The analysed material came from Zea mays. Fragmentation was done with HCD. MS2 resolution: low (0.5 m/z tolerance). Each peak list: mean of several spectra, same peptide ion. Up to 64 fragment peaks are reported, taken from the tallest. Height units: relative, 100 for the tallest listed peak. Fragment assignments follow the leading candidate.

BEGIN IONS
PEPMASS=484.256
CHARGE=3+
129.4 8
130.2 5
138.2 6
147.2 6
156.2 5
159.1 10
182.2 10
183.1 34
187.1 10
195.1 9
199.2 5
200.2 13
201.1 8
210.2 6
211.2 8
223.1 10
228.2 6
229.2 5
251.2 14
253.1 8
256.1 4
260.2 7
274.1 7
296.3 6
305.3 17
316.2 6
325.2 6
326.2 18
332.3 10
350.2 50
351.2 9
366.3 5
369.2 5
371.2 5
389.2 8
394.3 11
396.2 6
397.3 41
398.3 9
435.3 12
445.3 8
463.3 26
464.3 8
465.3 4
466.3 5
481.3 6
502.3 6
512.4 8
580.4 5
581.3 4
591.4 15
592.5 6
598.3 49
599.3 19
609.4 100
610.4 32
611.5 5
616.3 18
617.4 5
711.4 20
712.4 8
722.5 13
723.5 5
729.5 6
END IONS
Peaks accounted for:
- y1, 147.2
- a2, 200.2
- b2-H2O, 210.2
- b2-NH3, 211.2
- b2, 228.2
- y2, 260.2
- y5^2, 305.3
- b3-H2O, 325.2
- b3-NH3, 326.2
- b4-H2O, 396.2
- y3, 397.3
- y3 iso1, 398.3
- y4, 512.4
- y5-H2O, 591.4
- b6-H2O, 598.3
- b6-H2O iso1, 599.3
- y5, 609.4
- y5 iso1, 610.4
- b6, 616.3
- b6 iso1, 617.4
- b7-H2O, 711.4
- b7-H2O iso1, 712.4
- y6, 722.5
- y6 iso1, 723.5
- b7, 729.5
Hits:
  QVDASDLLPDHIK, probability 99%
Modifications: none; Theoretical neutral mass: 1449.7464 Da; Intensity explained: 54%; Backbone bonds with an ion: 8 of 12; Residues the ladder does not order: Q1-V2, D3-D6